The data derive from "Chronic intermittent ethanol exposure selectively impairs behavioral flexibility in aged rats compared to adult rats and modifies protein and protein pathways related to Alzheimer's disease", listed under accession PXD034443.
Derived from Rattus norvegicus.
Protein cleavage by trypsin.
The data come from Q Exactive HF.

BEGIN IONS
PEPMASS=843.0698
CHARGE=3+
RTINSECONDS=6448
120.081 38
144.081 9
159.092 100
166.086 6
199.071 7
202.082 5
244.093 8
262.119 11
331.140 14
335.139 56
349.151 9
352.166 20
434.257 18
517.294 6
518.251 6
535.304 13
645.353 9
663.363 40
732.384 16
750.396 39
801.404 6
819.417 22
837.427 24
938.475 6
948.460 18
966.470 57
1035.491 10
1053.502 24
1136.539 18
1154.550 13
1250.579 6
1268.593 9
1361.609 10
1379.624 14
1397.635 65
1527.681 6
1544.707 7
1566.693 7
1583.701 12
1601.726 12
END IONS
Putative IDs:
- (tmtpro)-ETQSSESTNEFGIFNSLWF - secure, 99%
Modifications: a TMTpro tag on the N-terminus; Elemental formula: C108[13C]7H164N24[15N]2O38; Calculated mass: 2526.1875 Da; Matched intensity: 87%; Bonds covered: 14 of 18; From protein: Glutamate receptor 2 (Gria2, P19491); Protein positions: 582-600; Neutral mass: 2526.188 Da; Termini: one end was not made by the enzyme
Fragment annotation:
166.086: y1
352.166: y2
434.257: b1
535.304: b2
663.363: b3
750.396: b4
837.427: b5
966.470: b6
1053.502: b7
1154.550: b8
1268.593: b9
1397.635: b10
1544.707: b11
1601.726: b12
517.294: b2-H2O
645.353: b3-H2O
732.384: b4-H2O
819.417: b5-H2O
948.460: b6-H2O
1035.491: b7-H2O
1136.539: b8-H2O
1250.579: b9-H2O
1379.624: b10-H2O
1527.681: b11-NH3
1583.701: b12-H2O
938.475: a6
202.082: int. NS
244.093: int. NE
262.119: int. FN
331.140: int. FNS-H2O
349.151: int. FNS
120.081: Imm-F
159.092: Imm-W